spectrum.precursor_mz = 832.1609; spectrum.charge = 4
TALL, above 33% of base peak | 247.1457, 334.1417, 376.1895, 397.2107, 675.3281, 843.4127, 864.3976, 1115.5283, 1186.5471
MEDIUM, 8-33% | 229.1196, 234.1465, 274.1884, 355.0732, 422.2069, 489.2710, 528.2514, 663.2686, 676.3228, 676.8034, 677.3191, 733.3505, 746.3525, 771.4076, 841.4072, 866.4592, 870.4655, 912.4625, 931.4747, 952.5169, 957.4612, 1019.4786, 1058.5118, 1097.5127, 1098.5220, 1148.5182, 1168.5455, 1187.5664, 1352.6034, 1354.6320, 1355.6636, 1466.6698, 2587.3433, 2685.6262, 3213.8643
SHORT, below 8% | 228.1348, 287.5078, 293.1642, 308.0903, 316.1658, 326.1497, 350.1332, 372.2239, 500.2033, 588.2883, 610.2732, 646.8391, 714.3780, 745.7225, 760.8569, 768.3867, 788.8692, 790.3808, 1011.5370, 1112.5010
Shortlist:
* FVEPGSEEYKEVFADLLSVAGTNPAFMYSK (confidence 0.90)
Modified residues: none
Formula: C153H225N33O48S
Source protein: Putative vitellogenin-1 (A0A4D5RGV6)
Taxon: Ixodes scapularis
Measured neutral mass: 3324.614 Da
Marked peaks:
234.1465 y2
397.2107 y3
528.2514 y4
675.3281 y5
746.3525 y6
843.4127 y7
422.2069 y7++
957.4612 y8
1058.5118 y9
1115.5283 y10
247.1457 b2
376.1895 b3
864.3976 b15++
1097.5127 y10-H2O
1168.5455 y11-H2O
228.1348 int VAG
229.1196 int VE
316.1658 int PAF
334.1417 int FAD
500.2033 int PGSEE
610.2732 int PAFMY
663.2686 int PGSEEY

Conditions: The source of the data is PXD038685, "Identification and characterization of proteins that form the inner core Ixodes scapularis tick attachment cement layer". Species listed for the study: Ixodes scapularis and Oryctolagus cuniculus. Conditions of this sample: extract: urea protein extract, trypsin digest. Cleaved with trypsin. The experiment used Q Exactive HF as its mass spectrometer.